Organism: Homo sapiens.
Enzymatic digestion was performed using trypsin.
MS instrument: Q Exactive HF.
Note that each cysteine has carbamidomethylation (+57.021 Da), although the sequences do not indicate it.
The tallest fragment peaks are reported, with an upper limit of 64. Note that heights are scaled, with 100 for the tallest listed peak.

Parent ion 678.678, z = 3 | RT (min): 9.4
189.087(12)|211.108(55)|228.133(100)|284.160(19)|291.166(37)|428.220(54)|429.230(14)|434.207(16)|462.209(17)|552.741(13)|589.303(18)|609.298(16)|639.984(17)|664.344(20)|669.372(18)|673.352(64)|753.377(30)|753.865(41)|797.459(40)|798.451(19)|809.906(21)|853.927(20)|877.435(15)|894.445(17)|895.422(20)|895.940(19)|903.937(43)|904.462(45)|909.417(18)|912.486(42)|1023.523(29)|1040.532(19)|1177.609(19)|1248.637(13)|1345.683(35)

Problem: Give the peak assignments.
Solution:
mz,ion
291.166,y3 +GSK
428.220,y4 +H
669.372,y6 +LQ
797.459,y7 +K
912.486,y8 +D
1040.532,y9 +Q
1177.609,y10 +H
589.303,y10++
1248.637,y11 +A
1345.683,y12 +P
673.352,y12++
753.377,y13++ +C
809.906,y14++ +L
903.937,y16++ +TS
228.133,b2 +VQ
1023.523,y9-NH3
664.344,y12-H2O++
895.422,y16-NH3++
211.108,b2-NH3
189.087,internal TS

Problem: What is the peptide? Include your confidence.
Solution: VQTSLCPAHQDKLQHGSK (confidence 0.99)

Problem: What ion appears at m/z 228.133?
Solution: The ion b2 accounts for m/z 228.133: the first 2 residues (VQ), charge 1+.

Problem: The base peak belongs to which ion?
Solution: m/z 228.133 represents b2, namely the first 2 residues (VQ), charge 1+.

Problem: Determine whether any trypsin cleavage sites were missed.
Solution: The number of missed sites is 1: after K12.